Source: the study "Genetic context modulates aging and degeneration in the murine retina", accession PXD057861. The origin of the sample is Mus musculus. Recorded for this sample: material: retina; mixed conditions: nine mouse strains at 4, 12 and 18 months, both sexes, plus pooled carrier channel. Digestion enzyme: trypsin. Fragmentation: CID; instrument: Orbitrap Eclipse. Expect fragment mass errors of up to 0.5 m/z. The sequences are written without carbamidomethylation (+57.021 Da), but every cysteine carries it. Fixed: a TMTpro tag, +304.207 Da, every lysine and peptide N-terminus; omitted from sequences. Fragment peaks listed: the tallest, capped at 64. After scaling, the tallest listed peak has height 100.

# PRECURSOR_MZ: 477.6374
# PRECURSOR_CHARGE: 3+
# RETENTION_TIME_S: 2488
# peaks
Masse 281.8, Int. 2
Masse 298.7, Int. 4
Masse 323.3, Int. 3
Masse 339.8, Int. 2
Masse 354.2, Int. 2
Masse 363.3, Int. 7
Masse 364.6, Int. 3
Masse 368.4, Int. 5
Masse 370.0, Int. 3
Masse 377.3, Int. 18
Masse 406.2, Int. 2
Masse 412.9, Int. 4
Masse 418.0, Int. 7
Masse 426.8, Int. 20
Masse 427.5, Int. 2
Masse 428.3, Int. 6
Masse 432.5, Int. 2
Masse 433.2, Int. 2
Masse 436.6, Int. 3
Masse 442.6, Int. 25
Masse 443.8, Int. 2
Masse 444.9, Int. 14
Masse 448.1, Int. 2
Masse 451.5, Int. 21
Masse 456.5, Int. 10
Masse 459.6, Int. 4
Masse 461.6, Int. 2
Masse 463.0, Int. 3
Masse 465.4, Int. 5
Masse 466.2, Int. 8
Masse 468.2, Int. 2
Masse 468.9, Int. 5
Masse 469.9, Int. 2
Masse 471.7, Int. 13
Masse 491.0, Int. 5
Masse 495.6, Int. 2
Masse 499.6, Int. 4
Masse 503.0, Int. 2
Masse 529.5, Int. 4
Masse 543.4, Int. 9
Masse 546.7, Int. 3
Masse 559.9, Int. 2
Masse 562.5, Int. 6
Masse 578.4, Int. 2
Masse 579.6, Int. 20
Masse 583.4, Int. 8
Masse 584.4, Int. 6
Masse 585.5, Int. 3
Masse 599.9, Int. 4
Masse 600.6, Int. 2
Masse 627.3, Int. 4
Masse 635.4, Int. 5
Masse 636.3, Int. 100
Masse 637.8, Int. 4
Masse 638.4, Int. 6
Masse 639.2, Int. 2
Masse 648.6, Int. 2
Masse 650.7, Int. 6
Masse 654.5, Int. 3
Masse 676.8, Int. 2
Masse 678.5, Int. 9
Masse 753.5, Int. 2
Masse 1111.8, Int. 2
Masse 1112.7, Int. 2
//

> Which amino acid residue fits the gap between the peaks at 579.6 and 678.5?
Gap of 98.9 observed, consistent with residue mass 99.1 for valine (V).

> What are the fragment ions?
y1	451.5
y2	579.6
y3	678.5
y5(2+)	444.9
y6(2+)	495.6
b1	442.6
b2	543.4
b4	753.5
b4(2+)	377.3
b5(2+)	426.8
b6(2+)	491.0
precursor-H2O(3+)	471.7
b1 iso1	443.8

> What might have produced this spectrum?
HTPIVQK - high, 95%

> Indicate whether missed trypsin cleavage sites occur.
Count: 0.